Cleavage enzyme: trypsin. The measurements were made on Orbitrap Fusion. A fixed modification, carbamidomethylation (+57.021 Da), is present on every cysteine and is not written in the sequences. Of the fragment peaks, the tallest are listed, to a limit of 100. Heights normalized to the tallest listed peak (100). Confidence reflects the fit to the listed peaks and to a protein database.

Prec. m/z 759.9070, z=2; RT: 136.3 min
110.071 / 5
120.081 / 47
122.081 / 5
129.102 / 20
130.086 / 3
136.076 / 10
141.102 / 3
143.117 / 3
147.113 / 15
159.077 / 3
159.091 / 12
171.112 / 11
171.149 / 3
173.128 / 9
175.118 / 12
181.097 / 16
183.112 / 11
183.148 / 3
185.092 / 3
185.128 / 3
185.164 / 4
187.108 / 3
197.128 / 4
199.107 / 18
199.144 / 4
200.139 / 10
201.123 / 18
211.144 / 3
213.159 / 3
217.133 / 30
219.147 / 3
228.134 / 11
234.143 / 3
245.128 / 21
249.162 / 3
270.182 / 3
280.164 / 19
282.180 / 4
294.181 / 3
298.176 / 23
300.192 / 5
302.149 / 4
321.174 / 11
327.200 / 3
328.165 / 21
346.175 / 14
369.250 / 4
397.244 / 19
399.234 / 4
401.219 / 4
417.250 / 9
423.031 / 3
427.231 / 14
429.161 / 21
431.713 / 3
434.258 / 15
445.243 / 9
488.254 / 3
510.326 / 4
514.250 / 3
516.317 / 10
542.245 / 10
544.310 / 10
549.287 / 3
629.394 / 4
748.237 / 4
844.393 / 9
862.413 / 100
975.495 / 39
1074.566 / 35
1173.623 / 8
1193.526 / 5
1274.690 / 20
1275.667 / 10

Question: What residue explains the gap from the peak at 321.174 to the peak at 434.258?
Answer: The gap is 113.084, which matches leucine or isoleucine (L/I), residue mass 113.084.

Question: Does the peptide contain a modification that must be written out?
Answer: The answer is no.

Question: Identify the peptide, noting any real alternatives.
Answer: FPTVVLPSEDLSSK, probability 0.99

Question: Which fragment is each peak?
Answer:
147.11: y(1)
234.14: y(2)
321.17: y(3)
434.26: y(4)
549.29: y(5)
862.41: y(8)
431.71: y(8)^2+
975.50: y(9)
488.25: y(9)^2+
1074.57: y(10)
1173.62: y(11)
1274.69: y(12)
245.13: b(2)
346.18: b(3)
445.24: b(4)
544.31: b(5)
129.10: y(1)-H2O
130.09: y(1)-NH3
844.39: y(8)-H2O
328.17: b(3)-H2O
427.23: b(4)-H2O
217.13: a(2)
417.25: a(4)
516.32: a(5)
171.11: internal-PT-CO
171.15: internal-VV-CO
173.13: internal-TV-CO
181.10: internal-PT-H2O
183.11: internal-TV-H2O
183.15: internal-LP-CO
185.09: internal-PS
185.16: internal-VL-CO
199.11: internal-PT
199.14: internal-VV
201.12: internal-TV
211.14: internal-LP
213.16: internal-VL
280.16: internal-PTV-H2O
282.18: internal-TVV-H2O
298.18: internal-PTV
300.19: internal-TVV
397.24: internal-PTVV
429.16: internal-PSED
510.33: internal-PTVVL
542.25: internal-PSEDL
120.08: imm. F

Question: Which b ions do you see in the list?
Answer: b2, b3, b4 and b5.